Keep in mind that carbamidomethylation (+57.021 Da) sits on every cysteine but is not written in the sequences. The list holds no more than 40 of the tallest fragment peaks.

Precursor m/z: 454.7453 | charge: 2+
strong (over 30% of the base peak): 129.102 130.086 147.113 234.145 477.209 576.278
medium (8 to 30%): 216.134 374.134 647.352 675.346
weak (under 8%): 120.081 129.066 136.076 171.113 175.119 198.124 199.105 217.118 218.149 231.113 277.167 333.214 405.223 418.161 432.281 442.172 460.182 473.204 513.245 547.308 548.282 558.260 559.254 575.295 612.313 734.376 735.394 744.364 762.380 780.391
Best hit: (+42.01)-RYDVVSK
Probability: 0.90
Mods: acetylation on the N-terminus
Elemental formula: C40H65N11O13
Monoisotopic mass: 907.4763 Da
Share of listed intensity explained: 85%
Bond coverage: 5 of 6
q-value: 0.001
Protein match: Cytoplasmic filament protein A (cfpA, Q73PF7)
Precursor neutral mass: 907.476 Da
Identified fragments: 129.102 is y1-H2O | 130.086 is y1-NH3 | 136.076 is imm(Y) | 147.113 is y1 | 216.134 is y2-H2O | 217.118 is y2-NH3 | 234.145 is y2 | 333.214 is y3 | 432.281 is y4 | 460.182 is b3-NH3 | 477.209 is b3 | 547.308 is y5 | 548.282 is a4 | 559.254 is b4-NH3 | 576.278 is b4 | 647.352 is a5 | 675.346 is b5 | 744.364 is b6-H2O | 762.380 is b6

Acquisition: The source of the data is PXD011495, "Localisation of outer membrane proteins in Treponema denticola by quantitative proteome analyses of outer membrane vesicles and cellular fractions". Derived from Treponema denticola ATCC 35405. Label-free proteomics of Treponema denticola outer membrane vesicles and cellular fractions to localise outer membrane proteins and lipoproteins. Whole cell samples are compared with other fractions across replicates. Sample details: strain: ATCC 35405. Digestion enzyme: trypsin. Data acquired on Q Exactive.